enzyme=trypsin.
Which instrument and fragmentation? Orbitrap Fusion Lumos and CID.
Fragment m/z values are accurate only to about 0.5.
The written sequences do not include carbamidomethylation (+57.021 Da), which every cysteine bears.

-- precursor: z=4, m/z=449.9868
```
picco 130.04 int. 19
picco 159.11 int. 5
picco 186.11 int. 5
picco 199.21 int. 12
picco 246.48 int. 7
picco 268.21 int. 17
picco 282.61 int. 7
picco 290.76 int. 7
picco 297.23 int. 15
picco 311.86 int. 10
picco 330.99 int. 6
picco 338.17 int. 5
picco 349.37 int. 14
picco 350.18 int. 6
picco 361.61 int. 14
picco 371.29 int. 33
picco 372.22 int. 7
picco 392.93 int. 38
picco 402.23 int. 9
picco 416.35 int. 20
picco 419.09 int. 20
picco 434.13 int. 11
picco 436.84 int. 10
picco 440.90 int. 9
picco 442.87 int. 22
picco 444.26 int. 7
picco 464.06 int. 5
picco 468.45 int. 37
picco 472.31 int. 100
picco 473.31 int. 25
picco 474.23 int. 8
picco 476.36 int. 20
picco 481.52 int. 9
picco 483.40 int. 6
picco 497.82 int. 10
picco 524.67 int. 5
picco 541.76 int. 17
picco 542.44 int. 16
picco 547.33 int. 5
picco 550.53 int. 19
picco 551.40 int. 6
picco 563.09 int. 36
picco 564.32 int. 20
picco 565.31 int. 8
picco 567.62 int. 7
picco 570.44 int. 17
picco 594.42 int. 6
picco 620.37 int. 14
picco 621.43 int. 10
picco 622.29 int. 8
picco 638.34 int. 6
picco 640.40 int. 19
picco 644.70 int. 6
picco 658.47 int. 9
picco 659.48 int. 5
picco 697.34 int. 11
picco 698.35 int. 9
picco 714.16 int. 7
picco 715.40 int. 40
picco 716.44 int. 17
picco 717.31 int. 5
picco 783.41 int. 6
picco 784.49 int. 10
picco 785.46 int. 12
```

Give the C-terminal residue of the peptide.
Arginine, written R.

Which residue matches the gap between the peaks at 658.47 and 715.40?
Gap of 56.93 observed, consistent with residue mass 57.02 for glycine (G).

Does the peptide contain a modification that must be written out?
Yes. Modification entry: oxidation on M10.

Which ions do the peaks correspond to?
- y3 +PVR, 371.29
- y3^2, 186.11
- y4 +T, 472.31
- y5 +W, 658.47
- y6 +G, 715.40
- y8^2 +VM[+15.9949], 481.52
- b5^2, 297.23
- b8^2 +GAD, 419.09
- b9^2 +V, 468.45
- b11^2 +M[+15.9949]G, 570.44
- b12^3 +W, 442.87
- b13^2 +T, 714.16
- y5-18, 640.40
- y6-18, 697.34
- b7^2 or b10^3, 361.61
- Imm-W, 159.11
- y3+i, 372.22
- y4+i, 473.31
- y6+i, 716.44

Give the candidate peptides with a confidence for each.
RVHVTGADVM[+15.9949]GWTPVR - 0.99

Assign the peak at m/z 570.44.
m/z: 570.44 | Ion: b11^2 | Description: the first 11 residues (RVHVTGADVMG), charge 2+

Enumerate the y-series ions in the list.
y3, y4, y5, y6 and y8.

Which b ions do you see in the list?
b5, b8, b9, b11, b12 and b13.